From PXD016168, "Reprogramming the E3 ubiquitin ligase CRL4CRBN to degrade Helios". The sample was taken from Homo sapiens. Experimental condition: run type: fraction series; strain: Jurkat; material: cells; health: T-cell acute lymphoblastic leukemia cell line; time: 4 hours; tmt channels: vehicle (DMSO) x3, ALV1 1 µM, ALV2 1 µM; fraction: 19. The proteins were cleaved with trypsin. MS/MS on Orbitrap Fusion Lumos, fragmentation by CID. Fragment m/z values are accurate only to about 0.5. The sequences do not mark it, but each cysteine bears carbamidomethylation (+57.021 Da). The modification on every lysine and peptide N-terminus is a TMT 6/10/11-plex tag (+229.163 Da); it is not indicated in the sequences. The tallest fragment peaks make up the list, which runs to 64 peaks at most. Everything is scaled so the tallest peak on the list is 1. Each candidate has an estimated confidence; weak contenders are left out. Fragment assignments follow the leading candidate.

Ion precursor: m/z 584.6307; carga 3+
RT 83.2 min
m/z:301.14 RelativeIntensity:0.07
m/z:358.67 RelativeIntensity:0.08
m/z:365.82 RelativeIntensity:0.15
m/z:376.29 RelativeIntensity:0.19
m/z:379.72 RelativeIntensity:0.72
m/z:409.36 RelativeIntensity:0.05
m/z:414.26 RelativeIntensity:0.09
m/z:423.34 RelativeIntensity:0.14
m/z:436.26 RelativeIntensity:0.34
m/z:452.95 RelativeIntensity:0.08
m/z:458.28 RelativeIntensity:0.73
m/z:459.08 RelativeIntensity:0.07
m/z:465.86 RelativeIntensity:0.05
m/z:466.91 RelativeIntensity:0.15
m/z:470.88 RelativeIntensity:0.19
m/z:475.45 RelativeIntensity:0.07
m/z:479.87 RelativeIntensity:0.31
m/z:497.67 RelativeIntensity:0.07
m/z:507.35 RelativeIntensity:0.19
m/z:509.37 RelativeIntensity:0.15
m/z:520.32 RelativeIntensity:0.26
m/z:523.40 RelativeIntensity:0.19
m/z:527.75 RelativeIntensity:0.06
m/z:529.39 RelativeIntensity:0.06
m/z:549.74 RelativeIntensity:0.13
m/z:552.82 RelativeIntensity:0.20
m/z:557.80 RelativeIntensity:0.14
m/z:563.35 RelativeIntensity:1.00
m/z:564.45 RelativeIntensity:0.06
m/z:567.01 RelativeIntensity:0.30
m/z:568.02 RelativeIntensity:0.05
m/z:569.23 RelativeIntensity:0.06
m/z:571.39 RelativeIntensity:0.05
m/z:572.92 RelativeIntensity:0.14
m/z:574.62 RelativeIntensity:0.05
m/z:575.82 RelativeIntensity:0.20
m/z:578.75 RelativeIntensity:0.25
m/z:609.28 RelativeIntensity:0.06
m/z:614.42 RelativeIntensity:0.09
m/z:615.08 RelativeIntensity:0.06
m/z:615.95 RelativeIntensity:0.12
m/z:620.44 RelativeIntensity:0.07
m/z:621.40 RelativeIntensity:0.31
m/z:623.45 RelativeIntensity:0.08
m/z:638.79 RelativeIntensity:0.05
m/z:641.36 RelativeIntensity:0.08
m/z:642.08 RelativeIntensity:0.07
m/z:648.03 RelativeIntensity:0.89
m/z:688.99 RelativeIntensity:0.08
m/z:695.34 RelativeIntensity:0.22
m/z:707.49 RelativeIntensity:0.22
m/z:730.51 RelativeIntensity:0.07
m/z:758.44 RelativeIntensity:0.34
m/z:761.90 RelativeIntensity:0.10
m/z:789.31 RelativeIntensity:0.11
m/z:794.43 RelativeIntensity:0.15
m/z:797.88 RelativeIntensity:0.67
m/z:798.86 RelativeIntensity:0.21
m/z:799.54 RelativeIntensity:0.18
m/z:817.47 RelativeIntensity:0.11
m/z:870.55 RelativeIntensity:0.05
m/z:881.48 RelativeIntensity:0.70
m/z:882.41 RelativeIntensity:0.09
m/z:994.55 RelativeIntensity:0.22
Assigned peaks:
695.34 → y(5)
794.43 → y(6)
881.48 → y(7)
994.55 → y(8)
648.03 → y(10)++
458.28 → b(2)
621.40 → b(3)
758.44 → b(4)
379.72 → b(4)++
436.26 → b(5)++
479.87 → b(6)++
529.39 → b(7)++
789.31 → b(11)++
638.79 → y(10)-H2O++
520.32 → b(7)-H2O++
641.36 → b(9)-H2O++
470.88 → b(6)-H2O++ or y(11)+++
578.75 → precursor-H2O+++
882.41 → y(7) iso1
Shortlist:
1) LDYHISVQNMM(+15.99)R (50%)
2) LDYHISVQNM(+15.99)MR (50%)
Localization is not certain.
Neutral mass: 1750.870 Da